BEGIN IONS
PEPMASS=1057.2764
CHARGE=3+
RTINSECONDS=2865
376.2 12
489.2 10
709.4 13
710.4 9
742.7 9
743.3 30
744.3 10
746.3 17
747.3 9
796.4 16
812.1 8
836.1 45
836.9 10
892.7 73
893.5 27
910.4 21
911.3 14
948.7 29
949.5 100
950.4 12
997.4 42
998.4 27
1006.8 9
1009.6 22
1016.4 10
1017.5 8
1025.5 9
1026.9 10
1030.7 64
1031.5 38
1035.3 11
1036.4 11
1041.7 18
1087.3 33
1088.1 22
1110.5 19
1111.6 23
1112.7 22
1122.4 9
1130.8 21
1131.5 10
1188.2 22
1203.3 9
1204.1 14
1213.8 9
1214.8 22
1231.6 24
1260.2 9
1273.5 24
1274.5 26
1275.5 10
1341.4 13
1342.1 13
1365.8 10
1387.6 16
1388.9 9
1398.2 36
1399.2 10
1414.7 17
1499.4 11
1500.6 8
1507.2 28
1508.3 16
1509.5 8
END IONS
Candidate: [TMT6plex]-IVSVDK[TMT6plex]QQQWLLYLSNSGYLK[TMT6plex]
Confidence: 90%
Could also be: -
Modified residues: a TMT 6/10/11-plex tag on the N-terminus, a TMT 6/10/11-plex tag on K6 and a TMT 6/10/11-plex tag on K21; Formula: C139[13C]12H240N31[15N]3O39; Monoisotopic mass: 3168.8156 Da; Intensity explained: 50%; Backbone bonds with an ion: 12 of 20; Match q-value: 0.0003; From protein: Nuclear pore complex protein Nup205 (NUP205, Q92621); Taxon: Homo sapiens
Fragment assignments:
  376.2 y1+
  489.2 y2+
  709.4 y4+
  743.3 b5+
  744.3 b5+ 13C
  796.4 y5+
  836.1 b10++
  892.7 b11++
  910.4 y6+
  911.3 y6+ 13C
  949.5 b12++
  997.4 y7+
  998.4 y7+ 13C
  1030.7 b13++
  1035.3 y15++
  1087.3 b14++
  1110.5 y8+
  1130.8 b15++
  1273.5 y9+
  1341.4 b19++
  1388.9 b20-H2O++
  1398.2 b20++

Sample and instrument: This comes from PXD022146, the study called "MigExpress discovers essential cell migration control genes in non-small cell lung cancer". The material is from Homo sapiens. Urea lysis, in-solution tryptic digestion, SepPAK cleanup, TMT10plex labelling, trimodal mixed-mode fractionation into 32 fractions; DDA multi-notch MS3 on Orbitrap Fusion Lumos, 1 h gradient per fraction. Conditions of this sample: material: cultured cells (cell lysate); medium: RPMI with 10% FBS. Proteins were proteolysed with trypsin. Tandem mass spectra were obtained on Orbitrap Fusion Lumos by means of CID fragmentation. Fragment m/z values are accurate only to about 0.5.